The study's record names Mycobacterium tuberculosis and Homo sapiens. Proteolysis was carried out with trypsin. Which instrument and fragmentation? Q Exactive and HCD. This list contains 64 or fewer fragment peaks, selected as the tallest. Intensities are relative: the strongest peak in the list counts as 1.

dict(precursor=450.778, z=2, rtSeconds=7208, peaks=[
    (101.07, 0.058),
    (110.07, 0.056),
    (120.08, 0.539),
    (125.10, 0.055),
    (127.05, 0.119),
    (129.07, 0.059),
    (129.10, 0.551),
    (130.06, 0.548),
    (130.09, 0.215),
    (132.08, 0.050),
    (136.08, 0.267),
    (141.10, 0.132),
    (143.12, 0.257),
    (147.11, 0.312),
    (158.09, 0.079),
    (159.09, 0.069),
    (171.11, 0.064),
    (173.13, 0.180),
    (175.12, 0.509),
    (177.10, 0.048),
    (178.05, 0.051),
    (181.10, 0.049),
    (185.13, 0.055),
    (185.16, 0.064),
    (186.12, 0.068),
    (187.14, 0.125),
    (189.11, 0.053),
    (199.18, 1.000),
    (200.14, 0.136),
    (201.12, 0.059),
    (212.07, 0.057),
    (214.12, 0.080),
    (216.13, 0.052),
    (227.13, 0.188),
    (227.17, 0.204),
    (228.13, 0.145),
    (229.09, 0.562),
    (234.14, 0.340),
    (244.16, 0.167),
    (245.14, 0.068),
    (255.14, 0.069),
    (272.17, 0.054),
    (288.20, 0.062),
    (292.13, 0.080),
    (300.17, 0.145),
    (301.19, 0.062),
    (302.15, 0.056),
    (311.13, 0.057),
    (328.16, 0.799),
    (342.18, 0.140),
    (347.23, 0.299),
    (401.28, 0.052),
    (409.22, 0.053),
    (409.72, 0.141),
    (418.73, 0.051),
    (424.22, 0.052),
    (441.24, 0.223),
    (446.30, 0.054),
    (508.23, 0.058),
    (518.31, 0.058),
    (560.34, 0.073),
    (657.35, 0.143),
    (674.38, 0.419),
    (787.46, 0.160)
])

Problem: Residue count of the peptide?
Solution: The peptide has 8 residues.

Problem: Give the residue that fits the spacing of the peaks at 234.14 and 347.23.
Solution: Measured gap 113.09 versus residue mass 113.08: a match to leucine or isoleucine (L/I).

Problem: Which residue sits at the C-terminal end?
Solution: Lysine, written K.

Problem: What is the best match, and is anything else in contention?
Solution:
- LLNNVISK (0.99)

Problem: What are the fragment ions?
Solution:
199.18,a(2)
328.16,internal NNV
129.10,y(1)-18
674.38,y(6)
234.14,y(2)
147.11,y(1)
347.23,y(3)
441.24,internal LNNV
130.09,y(1)-17
227.17,b(2)
787.46,y(7)
657.35,y(6)-17
342.18,internal LNN
560.34,y(5)
446.30,y(4)
216.13,y(2)-18

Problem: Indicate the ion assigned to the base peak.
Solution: The peak at m/z 199.18 is assigned to a(2), which represents the first 2 residues (LL), charge 1+, minus CO.

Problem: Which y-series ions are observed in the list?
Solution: y1, y2, y3, y4, y5, y6 and y7.